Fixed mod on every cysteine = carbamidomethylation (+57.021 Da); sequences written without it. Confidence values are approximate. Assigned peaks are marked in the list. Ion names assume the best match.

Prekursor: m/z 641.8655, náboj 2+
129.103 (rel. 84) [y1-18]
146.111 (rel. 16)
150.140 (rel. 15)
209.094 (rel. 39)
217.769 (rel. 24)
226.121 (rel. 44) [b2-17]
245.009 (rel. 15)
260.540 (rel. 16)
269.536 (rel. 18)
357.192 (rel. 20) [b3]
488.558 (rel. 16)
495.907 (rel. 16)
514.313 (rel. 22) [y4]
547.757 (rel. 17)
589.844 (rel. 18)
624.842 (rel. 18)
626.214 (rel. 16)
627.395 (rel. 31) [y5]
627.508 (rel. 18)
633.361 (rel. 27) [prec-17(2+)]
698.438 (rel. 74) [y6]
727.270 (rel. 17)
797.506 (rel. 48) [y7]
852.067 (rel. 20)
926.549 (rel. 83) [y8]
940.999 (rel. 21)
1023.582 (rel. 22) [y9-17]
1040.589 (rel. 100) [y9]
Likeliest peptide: NKNEVAINRPK
Confidence in the match: 99%
Other candidates: none close
Monoisotopic mass: 1281.7153 Da; Intensity explained: 63%; Bond coverage: 6 of 10; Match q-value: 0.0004; Precursor neutral mass: 1281.716 Da; Residues the ladder does not order: N1-K2, N8-K11

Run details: The digest was prepared with trypsin. Fragmentation was carried out by HCD, with Orbitrap Exploris 480 as the instrument.